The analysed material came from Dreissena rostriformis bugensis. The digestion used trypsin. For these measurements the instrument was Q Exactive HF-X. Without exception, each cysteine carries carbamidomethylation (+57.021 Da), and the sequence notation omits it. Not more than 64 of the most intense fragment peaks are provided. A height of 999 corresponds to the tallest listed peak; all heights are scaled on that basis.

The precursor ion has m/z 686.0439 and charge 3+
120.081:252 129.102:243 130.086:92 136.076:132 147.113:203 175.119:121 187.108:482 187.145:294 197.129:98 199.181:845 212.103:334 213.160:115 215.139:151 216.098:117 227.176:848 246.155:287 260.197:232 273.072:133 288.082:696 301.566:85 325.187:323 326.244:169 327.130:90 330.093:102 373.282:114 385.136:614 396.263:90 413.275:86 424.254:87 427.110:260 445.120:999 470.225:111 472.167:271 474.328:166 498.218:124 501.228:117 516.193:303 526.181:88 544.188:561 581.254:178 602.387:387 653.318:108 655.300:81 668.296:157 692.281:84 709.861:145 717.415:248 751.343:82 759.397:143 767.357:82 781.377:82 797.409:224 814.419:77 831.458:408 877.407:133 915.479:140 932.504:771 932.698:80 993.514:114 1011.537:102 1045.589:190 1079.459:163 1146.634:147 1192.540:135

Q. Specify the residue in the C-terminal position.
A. Lysine (K).

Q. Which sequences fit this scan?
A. LLVSPDGDITITNDGATILK
How sure: 0.99

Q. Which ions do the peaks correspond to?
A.
129.102 y1-H2O
130.086 y1-NH3
147.113 y1
187.145 y3++
199.181 a2
227.176 b2
260.197 y2
288.082 internal DGD
326.244 b3
373.282 y3
385.136 internal PDGD
413.275 b4
474.328 y4
498.218 internal PDGDI
602.387 y6
717.415 y7
797.409 b8
831.458 y8
915.479 y18++
932.504 y9
1011.537 b10
1045.589 y10
1146.634 y11